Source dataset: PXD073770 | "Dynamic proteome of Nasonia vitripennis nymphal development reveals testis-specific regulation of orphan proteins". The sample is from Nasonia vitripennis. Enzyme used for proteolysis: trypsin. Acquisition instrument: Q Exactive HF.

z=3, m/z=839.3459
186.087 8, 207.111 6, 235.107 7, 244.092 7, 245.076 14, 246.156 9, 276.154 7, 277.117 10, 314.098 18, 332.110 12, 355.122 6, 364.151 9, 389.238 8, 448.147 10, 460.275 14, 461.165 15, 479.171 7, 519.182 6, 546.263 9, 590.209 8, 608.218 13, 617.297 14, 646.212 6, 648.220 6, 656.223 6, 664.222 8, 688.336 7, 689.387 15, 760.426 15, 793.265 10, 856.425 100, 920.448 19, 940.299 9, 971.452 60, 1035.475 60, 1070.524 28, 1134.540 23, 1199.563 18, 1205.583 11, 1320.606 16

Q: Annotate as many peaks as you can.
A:
- y(2), 276.154
- y(3), 389.238
- y(4), 460.275
- y(6), 689.387
- y(8), 920.448
- y(9), 1035.475
- y(10), 1134.540
- y(11), 1205.583
- y(12), 1320.606
- b(2), 186.087
- b(4), 448.147
- b(6), 664.222
- b(7), 793.265
- b(8), 940.299
- b(6)-H2O, 646.212
- M[Oxidation]QQD internal, 519.182

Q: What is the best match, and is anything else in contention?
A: {"NADM[Oxidation]SEEM[Oxidation]QQDAVDC[Carbamidomethyl]ATQALEK": 0.99}

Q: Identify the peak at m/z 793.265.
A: The ion b(7) accounts for m/z 793.265: the first 7 residues (NADMSEE), charge 1+.

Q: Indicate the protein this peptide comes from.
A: Dynein light chain (100116585, A0A7M7QRT4), residues 34 to 55.

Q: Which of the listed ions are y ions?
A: y2, y3, y4, y6, y8, y9, y10, y11 and y12.